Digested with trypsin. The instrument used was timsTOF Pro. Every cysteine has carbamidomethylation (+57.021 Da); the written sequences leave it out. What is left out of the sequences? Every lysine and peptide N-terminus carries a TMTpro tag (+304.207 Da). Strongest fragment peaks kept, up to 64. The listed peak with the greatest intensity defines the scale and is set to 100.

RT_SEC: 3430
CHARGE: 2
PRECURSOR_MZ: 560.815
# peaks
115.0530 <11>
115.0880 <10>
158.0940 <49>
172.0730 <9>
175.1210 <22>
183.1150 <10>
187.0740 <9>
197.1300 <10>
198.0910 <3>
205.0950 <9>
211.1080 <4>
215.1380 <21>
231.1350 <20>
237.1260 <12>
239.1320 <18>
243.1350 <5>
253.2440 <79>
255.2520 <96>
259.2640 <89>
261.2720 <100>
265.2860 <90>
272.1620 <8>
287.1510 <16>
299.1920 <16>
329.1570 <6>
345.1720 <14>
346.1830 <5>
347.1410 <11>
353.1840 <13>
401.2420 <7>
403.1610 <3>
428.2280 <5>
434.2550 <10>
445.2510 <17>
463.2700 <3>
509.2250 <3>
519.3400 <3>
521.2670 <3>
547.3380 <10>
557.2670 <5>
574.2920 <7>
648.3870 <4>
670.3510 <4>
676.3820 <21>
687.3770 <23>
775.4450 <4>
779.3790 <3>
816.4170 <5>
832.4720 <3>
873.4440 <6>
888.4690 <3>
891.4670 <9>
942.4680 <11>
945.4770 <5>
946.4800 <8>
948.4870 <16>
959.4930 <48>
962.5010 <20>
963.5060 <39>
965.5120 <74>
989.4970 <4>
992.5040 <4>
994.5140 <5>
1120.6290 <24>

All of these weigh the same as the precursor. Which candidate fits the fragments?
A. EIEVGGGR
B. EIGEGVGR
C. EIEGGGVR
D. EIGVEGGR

Best fit: A
Count of matched b and y ions: 10 for A, 5 for B, 7 for C and 6 for D.

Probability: 99%
Ions assigned:
y1-NH3: 158.0940
y1: 175.1210
y4-NH3: 329.1570
y4: 346.1830
y5-NH3: 428.2280
b1: 434.2550
y5: 445.2510
a2: 519.3400
b2: 547.3380
y6-NH3: 557.2670
y6: 574.2920
a3: 648.3870
y7-NH3: 670.3510
b3: 676.3820
y7: 687.3770
b4: 775.4450
b5: 832.4720
precursor: 1120.6290